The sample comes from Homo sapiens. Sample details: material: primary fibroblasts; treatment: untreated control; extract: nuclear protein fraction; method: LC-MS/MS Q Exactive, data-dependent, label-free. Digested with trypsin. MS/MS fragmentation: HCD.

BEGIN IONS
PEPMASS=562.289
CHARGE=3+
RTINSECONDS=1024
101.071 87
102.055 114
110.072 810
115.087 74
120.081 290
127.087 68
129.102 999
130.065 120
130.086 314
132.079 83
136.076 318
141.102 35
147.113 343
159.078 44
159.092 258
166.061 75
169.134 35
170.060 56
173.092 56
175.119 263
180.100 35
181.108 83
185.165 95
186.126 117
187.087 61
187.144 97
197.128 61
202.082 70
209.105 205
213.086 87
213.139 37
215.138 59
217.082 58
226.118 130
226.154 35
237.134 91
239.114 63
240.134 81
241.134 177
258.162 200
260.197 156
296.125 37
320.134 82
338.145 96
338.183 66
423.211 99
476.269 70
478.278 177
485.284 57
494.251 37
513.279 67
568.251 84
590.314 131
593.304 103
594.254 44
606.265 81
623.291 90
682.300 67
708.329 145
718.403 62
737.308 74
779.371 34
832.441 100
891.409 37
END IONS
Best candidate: WVHAEMVNKNSELK (confidence 0.99)
Monoisotopic mass: 1683.8403 Da
Matched intensity: 48%
Source protein: ATP-dependent DNA helicase Q1 (RECQL, P46063)
Location: 172-185
Species: Homo sapiens
Stretches of unproven order: W1-H3, M6-V7, S11-E12
Peak identities: 147.113 y1, 260.197 y2, 476.269 y4, 590.314 y5, 718.403 y6, 832.441 y7, 423.211 b3, 494.251 b4, 623.291 b5, 129.102 y1-18, 130.086 y1-17, 258.162 a2, 320.134 internal-HAE-18, 338.145 internal-HAE, 102.055 imm E, 110.072 imm H, 159.092 imm W